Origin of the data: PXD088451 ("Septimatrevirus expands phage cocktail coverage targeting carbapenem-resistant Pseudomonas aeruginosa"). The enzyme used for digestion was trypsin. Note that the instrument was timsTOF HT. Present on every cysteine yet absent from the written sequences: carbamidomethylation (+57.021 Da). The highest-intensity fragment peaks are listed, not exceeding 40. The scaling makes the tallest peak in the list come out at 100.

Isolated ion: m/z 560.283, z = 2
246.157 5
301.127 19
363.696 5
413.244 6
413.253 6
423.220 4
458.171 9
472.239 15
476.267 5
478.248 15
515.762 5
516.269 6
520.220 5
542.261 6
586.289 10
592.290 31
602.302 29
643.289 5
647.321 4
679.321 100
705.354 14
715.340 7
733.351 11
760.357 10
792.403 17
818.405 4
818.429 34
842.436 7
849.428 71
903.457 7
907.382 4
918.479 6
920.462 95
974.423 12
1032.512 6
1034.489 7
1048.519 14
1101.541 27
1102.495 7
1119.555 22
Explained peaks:
y2: 246.157
y5: 592.290
y6: 679.321
y7: 792.403
y8: 849.428
y9: 920.462
y10: 1048.519
y10-18^2: 515.762
precursor: 1119.555
Peptide matches:
* AQAGISSMQAR (0.99)
PTMs: none | Elemental formula: C44H78N16O16S | Calculated monoisotopic mass: 1118.5502 Da | Backbone bonds with an ion: 7 of 10 | Measured neutral mass: 1118.551 Da | Order not shown by the fragments: S7-Q9, A10-R11